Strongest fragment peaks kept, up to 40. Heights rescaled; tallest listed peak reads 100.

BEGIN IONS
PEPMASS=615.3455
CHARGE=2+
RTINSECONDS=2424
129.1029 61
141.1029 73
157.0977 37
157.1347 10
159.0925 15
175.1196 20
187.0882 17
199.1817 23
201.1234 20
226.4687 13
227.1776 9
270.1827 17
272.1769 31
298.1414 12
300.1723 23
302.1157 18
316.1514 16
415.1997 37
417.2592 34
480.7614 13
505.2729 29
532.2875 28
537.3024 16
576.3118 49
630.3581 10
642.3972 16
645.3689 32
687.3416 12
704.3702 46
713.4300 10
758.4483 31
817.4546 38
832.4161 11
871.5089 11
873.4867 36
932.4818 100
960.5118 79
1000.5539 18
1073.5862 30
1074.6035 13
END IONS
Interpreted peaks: y3 +NRK 417.2592, y4 +D 532.2875, y5 +L 645.3689, y6 +L 758.4483, y7 +D 873.4867, y8 +S 960.5118, y8(2+) 480.7614, y9 +L 1073.5862, y9(2+) 537.3024, b2 +GV 157.0977, b3 +L 270.1827, a2 129.1029, internal LSD-H2O 298.1414, internal LSD 316.1514
ID: GVLSDLLDNRK
Reliability: firm
Modifications: none; Elemental formula: C52H92N16O18; Calculated mass: 1228.6776 Da; Cleavages seen: 7 of 10; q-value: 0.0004; Precursor neutral mass: 1228.676 Da; Residues whose order the peaks leave open: G1-V2, N9-K11
Likely interfering peptide: LWDLQAGTTAR/2 at m/z 616.32, with y1 175.1196, b2 300.1723, b3 415.1997, y5 505.2729, y6 576.3118, y7 704.3702, y8 817.4546, y9 932.4818

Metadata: The digestion used trypsin. MS/MS fragmentation: HCD.